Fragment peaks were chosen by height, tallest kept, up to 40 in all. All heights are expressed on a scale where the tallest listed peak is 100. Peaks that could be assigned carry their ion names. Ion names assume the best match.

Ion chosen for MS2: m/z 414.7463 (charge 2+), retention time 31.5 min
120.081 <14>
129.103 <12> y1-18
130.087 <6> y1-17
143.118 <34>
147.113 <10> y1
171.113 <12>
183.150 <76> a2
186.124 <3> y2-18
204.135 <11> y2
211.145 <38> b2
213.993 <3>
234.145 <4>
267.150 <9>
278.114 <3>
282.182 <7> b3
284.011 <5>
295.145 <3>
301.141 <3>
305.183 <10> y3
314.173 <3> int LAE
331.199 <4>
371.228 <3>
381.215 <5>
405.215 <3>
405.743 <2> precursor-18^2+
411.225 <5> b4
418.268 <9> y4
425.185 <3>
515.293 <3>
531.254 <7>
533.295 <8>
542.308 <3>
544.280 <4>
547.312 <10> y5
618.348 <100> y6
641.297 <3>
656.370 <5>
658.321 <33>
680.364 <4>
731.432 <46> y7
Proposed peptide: PLAELTGK
Estimated probability: 0.99
Other candidates: nothing close
PTMs: none
Share of listed intensity explained: 67%
Bond coverage: 7 of 7
Protein's organism: Homo sapiens
Order not fixed by the main ion series: none

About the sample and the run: The sample comes from Homo sapiens. These are HCD spectra.